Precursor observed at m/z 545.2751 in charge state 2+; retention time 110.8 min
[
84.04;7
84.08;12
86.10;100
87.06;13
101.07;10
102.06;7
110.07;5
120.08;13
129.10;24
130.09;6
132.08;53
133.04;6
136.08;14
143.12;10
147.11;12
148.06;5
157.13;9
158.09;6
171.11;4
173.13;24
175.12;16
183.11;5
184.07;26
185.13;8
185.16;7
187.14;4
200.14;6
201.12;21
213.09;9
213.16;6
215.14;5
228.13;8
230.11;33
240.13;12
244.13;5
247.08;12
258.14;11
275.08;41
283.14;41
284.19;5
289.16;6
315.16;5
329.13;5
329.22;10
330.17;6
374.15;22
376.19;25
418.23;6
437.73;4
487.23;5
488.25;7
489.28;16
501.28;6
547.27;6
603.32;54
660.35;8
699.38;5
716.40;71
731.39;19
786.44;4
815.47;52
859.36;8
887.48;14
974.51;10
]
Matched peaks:
y1 +R 175.12
y3 +GG 289.16
y4 +S 376.19
y5 +I 489.28
y6 +N 603.32
y7 +I 716.40
y8 +V 815.47
b2 +(cam)-GC(cam) 275.08
b3 +V 374.15
b4 +I 487.23
y1-NH3 158.09
y7-NH3 699.38
a1 87.06
a2 247.08
internal IS-CO 173.13
internal IS-H2O 183.11
internal VI-CO 185.16
internal IN-CO 200.14
internal IS 201.12
internal VI 213.16
internal IN 228.13
internal ISG-H2O 240.13
internal ISG 258.14
internal NIS 315.16
immonium L/I 86.10
immonium C(cam) 133.04
Putative IDs:
* (cam)-GC(cam)VINISGGR 90%
Modified residues: carbamidomethylation on the N-terminus and carbamidomethylation on C2
Molecular formula: C43H76N16O15S
Calculated mass: 1088.5397 Da
Intensity explained: 56%
Bond coverage: 7 of 9

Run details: Recorded for this sample: organism: Synechococcus; treatment: cyanophage infection. Digested with trypsin. Acquired on Q Exactive with HCD.